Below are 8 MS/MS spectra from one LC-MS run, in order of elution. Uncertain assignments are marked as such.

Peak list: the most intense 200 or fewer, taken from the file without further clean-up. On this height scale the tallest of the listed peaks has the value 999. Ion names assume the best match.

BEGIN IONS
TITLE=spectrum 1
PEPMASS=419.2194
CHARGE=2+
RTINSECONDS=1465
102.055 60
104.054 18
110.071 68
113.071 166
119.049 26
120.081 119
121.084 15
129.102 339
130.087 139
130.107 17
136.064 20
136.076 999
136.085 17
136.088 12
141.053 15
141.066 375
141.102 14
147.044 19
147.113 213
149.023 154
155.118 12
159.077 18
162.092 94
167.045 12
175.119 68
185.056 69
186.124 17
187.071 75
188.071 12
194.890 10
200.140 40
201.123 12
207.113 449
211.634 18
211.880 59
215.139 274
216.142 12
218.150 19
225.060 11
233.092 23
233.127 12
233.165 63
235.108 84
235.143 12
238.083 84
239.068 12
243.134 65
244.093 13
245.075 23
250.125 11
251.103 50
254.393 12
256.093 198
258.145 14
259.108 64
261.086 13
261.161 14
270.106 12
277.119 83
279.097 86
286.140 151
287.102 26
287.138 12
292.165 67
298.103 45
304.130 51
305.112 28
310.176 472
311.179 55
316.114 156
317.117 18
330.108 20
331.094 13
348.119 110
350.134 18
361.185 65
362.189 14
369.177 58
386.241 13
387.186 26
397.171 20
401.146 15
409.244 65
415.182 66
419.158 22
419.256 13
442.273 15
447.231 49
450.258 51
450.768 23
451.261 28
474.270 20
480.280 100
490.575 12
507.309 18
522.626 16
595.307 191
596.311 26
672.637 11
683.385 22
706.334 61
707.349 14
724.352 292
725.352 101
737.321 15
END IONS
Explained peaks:
102.055: immonium E
129.102: y1-H2O
130.087: y1-NH3
130.107: y1-H2O M+1
136.076: immonium Y
147.113: y1
215.139: a2
216.142: a2 M+1
243.134: b2
286.140: DAV internal
292.165: y2-H2O
298.103: EDA-H2O internal
310.176: y2
311.179: y2 M+1
316.114: EDA internal
317.117: EDA internal M+1
409.244: y3
415.182: EDAV internal
480.280: y4
595.307: y5
596.311: y5 M+1
706.334: y6-H2O
724.352: y6
725.352: y6 M+1
Top hit: IEDAVYK
P(correct): 95%
Modifications: none
Monoisotopic mass: 836.4280 Da
Backbone bonds with an ion: 6 of 6
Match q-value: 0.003

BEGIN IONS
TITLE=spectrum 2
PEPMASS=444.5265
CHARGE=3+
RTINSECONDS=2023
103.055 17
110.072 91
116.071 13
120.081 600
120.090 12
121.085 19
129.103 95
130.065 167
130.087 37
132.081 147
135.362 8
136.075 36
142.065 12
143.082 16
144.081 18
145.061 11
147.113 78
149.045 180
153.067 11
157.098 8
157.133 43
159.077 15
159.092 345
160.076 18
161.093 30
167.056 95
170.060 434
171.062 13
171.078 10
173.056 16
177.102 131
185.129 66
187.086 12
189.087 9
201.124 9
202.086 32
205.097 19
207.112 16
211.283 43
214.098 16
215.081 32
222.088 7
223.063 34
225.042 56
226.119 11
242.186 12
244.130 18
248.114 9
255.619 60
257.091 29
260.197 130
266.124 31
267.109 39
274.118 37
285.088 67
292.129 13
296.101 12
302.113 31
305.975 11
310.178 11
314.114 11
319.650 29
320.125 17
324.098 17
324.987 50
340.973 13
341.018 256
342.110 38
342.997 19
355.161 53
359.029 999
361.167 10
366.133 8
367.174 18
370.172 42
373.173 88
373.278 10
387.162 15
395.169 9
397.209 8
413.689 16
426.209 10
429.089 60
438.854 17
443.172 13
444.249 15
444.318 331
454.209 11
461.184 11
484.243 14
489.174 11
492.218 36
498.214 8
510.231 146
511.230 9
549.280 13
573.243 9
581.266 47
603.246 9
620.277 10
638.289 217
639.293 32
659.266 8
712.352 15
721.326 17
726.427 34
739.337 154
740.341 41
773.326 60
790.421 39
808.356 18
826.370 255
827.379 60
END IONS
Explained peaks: none made
Top hit: no peptide assigned

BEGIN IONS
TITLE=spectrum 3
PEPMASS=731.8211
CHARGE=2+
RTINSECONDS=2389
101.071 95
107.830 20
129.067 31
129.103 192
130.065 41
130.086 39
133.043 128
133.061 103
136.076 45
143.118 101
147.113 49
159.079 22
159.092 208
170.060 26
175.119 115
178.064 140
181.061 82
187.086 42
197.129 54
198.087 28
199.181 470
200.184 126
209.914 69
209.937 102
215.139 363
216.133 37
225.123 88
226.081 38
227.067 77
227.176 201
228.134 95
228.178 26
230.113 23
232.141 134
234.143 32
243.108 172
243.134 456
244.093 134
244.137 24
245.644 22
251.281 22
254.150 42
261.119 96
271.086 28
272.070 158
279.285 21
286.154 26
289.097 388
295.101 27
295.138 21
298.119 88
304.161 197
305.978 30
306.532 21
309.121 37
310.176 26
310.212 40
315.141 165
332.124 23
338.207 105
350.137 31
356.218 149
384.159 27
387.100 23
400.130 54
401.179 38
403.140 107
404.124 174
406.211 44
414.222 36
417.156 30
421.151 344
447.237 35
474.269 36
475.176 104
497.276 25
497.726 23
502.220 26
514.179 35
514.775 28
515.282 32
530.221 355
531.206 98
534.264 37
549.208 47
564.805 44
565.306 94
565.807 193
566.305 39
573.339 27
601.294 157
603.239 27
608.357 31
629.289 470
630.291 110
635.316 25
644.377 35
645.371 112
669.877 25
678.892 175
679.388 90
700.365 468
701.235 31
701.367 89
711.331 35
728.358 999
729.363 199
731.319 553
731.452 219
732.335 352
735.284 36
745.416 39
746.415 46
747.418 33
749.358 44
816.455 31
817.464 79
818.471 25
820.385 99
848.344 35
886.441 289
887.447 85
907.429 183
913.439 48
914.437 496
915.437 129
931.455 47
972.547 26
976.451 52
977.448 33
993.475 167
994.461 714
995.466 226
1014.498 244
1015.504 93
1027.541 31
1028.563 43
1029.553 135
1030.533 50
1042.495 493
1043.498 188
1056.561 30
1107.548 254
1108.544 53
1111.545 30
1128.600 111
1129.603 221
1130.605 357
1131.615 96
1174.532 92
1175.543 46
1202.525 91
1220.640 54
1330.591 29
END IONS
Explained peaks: none made
Top hit: no reliable match
Part of the spectrum fits: ELLISSANTSHYK, 2+, precursor 731.88. Ions: y1 147.113, b2 243.134, y2 310.176, b3 356.218, y3 447.237, y4 534.264, y5 635.316, y6 749.358, y8 907.429, y9 994.461, y10 1107.548

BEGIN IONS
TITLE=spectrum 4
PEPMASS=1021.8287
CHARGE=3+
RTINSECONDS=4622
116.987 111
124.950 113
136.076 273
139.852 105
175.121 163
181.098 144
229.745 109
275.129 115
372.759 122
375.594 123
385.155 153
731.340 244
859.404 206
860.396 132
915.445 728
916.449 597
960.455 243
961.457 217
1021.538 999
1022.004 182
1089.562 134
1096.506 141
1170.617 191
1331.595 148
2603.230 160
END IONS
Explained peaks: none made
Top hit: none found

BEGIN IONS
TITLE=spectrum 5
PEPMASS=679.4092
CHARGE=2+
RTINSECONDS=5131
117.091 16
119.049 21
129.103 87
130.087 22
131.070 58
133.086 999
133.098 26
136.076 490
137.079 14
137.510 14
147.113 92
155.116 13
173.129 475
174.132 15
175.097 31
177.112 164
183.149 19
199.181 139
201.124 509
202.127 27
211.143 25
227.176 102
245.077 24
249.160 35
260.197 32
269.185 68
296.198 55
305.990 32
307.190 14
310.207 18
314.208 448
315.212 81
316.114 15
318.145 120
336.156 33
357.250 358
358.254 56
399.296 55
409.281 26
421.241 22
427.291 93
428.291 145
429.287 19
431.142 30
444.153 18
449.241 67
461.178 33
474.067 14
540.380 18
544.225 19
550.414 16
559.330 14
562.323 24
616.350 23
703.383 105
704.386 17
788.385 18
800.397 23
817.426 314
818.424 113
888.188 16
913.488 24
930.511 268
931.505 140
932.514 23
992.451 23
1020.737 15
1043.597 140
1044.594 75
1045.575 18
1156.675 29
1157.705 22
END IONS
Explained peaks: none made
Top hit: no reliable match
Part of the spectrum fits: SLLLINSGMAPLK, 2+, precursor 678.90. Ions: y1 147.113, b2 201.124, y2 260.197, b3 314.208, y3 357.250, b4 427.291, y5 559.330, y6 616.350, y7 703.383, y8 817.426, y9 930.511, y10 1043.597, y11 1156.675

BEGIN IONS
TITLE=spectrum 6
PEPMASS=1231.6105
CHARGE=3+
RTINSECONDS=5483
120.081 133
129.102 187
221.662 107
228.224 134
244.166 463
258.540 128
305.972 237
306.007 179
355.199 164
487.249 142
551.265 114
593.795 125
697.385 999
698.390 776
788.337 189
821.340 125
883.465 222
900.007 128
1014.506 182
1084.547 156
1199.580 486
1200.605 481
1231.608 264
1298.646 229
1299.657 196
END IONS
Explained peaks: none made
Top hit: no reliable match

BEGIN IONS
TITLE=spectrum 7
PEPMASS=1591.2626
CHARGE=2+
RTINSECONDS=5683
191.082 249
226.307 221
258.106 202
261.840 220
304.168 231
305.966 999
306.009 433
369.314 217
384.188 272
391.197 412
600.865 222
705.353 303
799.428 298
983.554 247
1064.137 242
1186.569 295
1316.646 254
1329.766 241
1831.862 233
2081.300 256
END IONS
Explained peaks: none made
Top hit: not identified

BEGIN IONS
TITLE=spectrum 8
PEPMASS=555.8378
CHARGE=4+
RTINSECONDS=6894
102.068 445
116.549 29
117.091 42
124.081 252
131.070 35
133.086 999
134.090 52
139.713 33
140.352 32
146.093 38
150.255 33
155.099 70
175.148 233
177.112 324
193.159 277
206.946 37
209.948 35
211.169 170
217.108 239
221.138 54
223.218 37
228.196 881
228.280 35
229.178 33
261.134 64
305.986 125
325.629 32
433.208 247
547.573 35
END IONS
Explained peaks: none made
Top hit: none found

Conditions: Sample organism: Clostridioides difficile 630. The sample: strain: 630; material: spores; extract: total spore proteins, urea 8 M. The sample was digested using trypsin. Measured on Q Exactive HF (HCD).